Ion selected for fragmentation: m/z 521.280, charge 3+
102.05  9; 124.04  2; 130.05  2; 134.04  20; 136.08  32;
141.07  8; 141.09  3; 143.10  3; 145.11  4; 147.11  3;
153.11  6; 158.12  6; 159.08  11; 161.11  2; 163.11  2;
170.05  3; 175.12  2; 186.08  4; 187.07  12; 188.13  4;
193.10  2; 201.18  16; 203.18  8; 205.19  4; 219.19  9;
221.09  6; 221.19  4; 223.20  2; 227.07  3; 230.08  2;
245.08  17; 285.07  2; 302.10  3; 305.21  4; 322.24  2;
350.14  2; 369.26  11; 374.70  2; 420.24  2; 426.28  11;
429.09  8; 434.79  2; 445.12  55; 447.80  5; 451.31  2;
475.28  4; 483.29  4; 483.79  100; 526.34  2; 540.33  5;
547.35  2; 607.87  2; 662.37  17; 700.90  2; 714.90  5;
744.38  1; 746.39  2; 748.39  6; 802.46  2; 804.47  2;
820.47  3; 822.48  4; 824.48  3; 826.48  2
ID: (itraq8)-K(itraq8)NDIYGED (prob. 0.99)
Elemental formula: C54[13C]14H108N16[15N]2O23
Calculated monoisotopic mass: 1560.8245 Da
Matched intensity: 52%
Bond coverage: 5 of 7
Source protein: Rab GDP dissociation inhibitor beta (Gdi2, P50399)
Measured neutral mass: 1560.818 Da
Residues whose order the peaks leave open: Y5-E7
Peaks accounted for:
134.04,y1 +D
369.26,b1^2 +(itraq8)-K(itraq8)
426.28,b2^2 +N
483.79,b3^2 +D
540.33,b4^2 +I
714.90,b7^2 +YGE
245.08,y2-18
302.10,y3-18
475.28,b3-17^2
159.08,int(GE-28)
187.07,int(GE)
193.10,int(YG-28)
221.09,int(YG)
230.08,int(ND)
350.14,int(YGE)
102.05,immonium E
136.08,immonium Y
305.21,intact tag

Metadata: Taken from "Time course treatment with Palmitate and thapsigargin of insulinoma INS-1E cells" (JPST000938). Source organism: Rattus rattus. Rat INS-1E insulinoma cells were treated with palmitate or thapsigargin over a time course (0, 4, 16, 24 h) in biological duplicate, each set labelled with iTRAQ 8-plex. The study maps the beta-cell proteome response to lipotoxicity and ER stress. The sample: material: INS-1E insulinoma cells; strain: INS-1E. Proteins were proteolysed with trypsin. Mass spectrometer LTQ Orbitrap Velos, fragmentation HCD.